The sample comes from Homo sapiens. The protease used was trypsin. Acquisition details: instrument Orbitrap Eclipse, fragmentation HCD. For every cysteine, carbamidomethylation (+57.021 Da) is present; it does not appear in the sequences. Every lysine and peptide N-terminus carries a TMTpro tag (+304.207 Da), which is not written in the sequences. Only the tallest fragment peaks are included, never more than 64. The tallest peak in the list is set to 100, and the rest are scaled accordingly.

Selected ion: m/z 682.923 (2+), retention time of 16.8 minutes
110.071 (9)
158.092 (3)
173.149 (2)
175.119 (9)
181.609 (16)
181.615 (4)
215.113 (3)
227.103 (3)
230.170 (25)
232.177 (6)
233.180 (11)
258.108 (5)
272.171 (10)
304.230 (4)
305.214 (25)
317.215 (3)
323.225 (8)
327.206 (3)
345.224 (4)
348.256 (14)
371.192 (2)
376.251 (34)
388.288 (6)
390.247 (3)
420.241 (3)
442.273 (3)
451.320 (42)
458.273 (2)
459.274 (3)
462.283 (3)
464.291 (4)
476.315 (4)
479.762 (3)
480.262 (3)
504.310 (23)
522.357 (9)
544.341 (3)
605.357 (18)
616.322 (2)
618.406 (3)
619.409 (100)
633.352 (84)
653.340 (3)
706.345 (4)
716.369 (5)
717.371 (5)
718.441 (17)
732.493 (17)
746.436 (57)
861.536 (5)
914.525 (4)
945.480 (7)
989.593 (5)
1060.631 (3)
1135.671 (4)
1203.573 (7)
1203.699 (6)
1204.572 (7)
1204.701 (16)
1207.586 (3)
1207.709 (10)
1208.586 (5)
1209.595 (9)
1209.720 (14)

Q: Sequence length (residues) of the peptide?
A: 7 residues in total.

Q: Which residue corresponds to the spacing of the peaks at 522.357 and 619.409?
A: With a residue mass of 97.053, proline (P) matches the gap of 97.052.

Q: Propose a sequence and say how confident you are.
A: AQELPAK
How sure: very high

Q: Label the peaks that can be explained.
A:
- internal QE, 258.108
- tag ion, 305.214
- a1, 348.256
- internal QEL, 371.192
- b1, 376.251
- y1, 451.320
- a2, 476.315
- b2, 504.310
- y2, 522.357
- a3, 605.357
- b3-NH3, 616.322
- y3, 619.409
- b3, 633.352
- a4, 718.441
- y4, 732.493
- b4, 746.436
- y5, 861.536
- b6, 914.525
- y6, 989.593

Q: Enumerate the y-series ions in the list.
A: y1, y2, y3, y4, y5 and y6.

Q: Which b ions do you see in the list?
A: b1, b2, b3, b4 and b6.